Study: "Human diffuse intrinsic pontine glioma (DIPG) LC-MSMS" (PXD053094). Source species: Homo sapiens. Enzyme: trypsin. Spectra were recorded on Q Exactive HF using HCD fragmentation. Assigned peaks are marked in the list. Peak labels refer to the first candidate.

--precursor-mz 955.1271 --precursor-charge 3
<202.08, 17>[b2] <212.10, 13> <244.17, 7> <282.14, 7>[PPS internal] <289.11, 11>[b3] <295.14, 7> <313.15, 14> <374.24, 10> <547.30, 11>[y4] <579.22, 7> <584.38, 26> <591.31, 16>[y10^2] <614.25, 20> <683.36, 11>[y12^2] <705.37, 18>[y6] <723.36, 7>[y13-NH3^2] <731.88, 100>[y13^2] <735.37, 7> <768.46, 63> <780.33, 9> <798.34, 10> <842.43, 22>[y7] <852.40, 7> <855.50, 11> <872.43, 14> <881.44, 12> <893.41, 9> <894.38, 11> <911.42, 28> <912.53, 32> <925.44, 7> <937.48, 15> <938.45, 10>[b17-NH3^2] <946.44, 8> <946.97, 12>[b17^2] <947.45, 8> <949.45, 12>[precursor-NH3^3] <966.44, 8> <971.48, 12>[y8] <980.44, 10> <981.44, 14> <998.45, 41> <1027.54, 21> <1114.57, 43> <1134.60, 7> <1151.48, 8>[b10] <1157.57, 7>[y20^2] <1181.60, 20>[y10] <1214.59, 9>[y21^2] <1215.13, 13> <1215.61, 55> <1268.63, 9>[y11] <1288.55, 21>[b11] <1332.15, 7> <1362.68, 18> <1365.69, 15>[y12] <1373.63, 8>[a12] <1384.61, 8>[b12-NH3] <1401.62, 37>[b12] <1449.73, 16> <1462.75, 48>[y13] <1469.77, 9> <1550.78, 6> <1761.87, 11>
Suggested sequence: SNSFNSTFEHHLPPSPLEHGTPFQR
Reliability: 99%
PTMs: none; Formula: C128H183N37O39; Theoretical neutral mass: 2862.3474 Da; Share of listed intensity explained: 42%; Cleavages seen: 14 of 24; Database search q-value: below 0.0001; Source protein: Regulation of nuclear pre-mRNA domain-containing protein 2 (RPRD2, Q5VT52); Species: Homo sapiens; Order taken from the database: S1-N2, S6-H10, P16-L17, G20-T21, P22-R25